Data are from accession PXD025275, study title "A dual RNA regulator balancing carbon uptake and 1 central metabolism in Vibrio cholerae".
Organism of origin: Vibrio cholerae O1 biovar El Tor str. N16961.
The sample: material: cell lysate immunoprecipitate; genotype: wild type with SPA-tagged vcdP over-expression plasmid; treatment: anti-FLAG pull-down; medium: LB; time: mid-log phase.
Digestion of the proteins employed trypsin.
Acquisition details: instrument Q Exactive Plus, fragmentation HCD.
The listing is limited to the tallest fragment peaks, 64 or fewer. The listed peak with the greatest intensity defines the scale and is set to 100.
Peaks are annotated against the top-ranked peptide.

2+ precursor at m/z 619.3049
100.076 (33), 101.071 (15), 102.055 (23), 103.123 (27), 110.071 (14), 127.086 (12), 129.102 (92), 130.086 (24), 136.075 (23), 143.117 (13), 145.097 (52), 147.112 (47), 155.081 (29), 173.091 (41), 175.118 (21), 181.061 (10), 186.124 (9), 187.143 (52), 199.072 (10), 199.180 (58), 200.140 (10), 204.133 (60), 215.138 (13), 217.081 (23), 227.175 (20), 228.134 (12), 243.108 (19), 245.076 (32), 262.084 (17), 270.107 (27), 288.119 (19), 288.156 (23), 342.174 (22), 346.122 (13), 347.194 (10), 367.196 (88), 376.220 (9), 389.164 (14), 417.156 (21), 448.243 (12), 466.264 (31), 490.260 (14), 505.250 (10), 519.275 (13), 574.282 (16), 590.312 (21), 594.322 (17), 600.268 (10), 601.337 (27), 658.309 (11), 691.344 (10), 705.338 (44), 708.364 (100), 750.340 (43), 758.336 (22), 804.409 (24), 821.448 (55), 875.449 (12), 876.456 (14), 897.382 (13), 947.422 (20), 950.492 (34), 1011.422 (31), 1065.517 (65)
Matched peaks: y1 at 147.112 | y2 at 204.133 | y3 at 367.196 | y4 at 466.264 | y5 at 594.322 | y6 at 708.364 | y7 at 821.448 | y8 at 950.492 | y9 at 1065.517 | b2 at 173.091 | b3 at 288.119 | b4 at 417.156 | y1-H2O at 129.102 | y1-NH3 at 130.086 | y2-H2O at 186.124 | y6-NH3 at 691.344 | b2-H2O at 155.081 | b3-H2O at 270.107 | a2 at 145.097 | a4 at 389.164 | int. TD-H2O at 199.072 | int. IN-CO at 200.140 | int. TD at 217.081 | int. IN at 228.134 | int. NQ at 243.108 | int. DE at 245.076 | int. NQV at 342.174 | int. TDE at 346.122 | imm Q at 101.071 | imm E at 102.055 | imm Y at 136.075
Best candidate: ATDEINQVYGK (99%)
Modifications: none | Molecular formula: C53H84N14O20 | Monoisotopic mass: 1236.5986 Da | Explained intensity: 60% | Cleavages seen: 9 of 10 | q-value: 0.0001 | From protein: Regulator of sigma D (VC_0330, Q9KV28) | Protein positions: 92-102 | Observed mass: 1236.595 Da | Order not shown by the fragments: A1-T2